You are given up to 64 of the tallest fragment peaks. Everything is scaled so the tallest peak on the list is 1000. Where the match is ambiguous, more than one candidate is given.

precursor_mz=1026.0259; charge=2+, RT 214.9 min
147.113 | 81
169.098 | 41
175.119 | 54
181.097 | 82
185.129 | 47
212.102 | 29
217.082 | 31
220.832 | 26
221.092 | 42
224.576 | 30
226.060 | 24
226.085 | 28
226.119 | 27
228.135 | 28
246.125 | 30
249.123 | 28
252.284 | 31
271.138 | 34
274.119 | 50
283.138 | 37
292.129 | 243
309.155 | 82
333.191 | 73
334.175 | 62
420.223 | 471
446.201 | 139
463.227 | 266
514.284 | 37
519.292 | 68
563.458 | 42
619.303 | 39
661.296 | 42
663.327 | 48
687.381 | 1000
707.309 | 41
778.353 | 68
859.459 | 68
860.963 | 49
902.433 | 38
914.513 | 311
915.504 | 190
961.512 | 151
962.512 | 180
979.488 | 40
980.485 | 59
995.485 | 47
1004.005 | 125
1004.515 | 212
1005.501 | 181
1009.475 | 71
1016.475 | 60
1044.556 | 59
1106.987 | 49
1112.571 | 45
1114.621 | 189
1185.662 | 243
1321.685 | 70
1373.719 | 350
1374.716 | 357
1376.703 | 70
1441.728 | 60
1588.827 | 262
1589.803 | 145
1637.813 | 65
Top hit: YQK[Carbamyl]SQGMASLNLPAVSWK, toss-up, 55%; else [Carbamyl]-YQKSQGMASLNLPAVSWK, toss-up, 45%
Observed mass: 2050.037 Da
Peak assignments for the leading candidate: [(147.113, "y1 +K"), (333.191, "y2 +W"), (420.223, "y3 +S"), (519.292, "y4 +V"), (687.381, "y6 +PA"), (914.513, "y8 +NL"), (1114.621, "y10 +SL"), (1185.662, "y11 +A"), (1373.719, "y13 +GM"), (1588.827, "y15 +SQ"), (292.129, "b2 +YQ"), (463.227, "b3 +K[Carbamyl]"), (274.119, "b2-H2O"), (446.201, "b3-NH3"), (661.296, "b5-NH3"), (169.098, "PA internal"), (228.135, "LN internal"), (1374.716, "y13 iso1")]

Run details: Derived from Homo sapiens. Sample details: strain: LoVo. The protease used was trypsin. Fragmented using HCD.